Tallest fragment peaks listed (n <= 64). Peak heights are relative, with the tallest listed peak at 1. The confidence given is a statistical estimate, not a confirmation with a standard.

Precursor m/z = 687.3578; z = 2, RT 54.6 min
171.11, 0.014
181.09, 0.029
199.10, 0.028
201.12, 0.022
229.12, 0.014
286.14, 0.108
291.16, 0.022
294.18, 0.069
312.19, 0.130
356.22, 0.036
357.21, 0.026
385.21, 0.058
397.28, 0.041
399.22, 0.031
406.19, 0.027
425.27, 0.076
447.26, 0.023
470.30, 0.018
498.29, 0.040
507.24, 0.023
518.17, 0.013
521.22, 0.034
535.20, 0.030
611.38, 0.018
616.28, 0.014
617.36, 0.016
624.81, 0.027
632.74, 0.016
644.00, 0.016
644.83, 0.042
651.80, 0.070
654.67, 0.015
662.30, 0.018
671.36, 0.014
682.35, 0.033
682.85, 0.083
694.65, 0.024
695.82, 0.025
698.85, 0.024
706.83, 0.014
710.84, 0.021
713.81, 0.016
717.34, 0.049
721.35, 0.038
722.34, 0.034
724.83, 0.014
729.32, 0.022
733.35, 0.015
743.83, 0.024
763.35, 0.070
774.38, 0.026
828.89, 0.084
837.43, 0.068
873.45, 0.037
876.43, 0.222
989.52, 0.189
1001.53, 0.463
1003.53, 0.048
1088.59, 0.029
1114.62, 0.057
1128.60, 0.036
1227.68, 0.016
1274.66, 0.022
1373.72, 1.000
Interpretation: VGEVIIEIDDGSK, 0.99
PTMs: none
Molecular formula: C59H100N14O23
Monoisotopic mass: 1372.7086 Da
Intensity explained: 48%
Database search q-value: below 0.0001
Measured neutral mass: 1372.701 Da
Marked peaks: {"b3+": 286.14, "y3+": 291.16, "int. IIE": 356.22, "b4+": 385.21, "y4+": 406.19, "a5+": 470.30, "b5+": 498.29, "y5+": 521.22, "b6+": 611.38, "y7+": 763.35, "y8+": 876.43, "y9+": 989.52, "y10+": 1088.59, "y12+": 1274.66, "prec+": 1373.72}

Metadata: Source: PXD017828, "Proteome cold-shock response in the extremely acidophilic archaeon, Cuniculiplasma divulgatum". The specimen is from Cuniculiplasma divulgatum. Protease used: trypsin.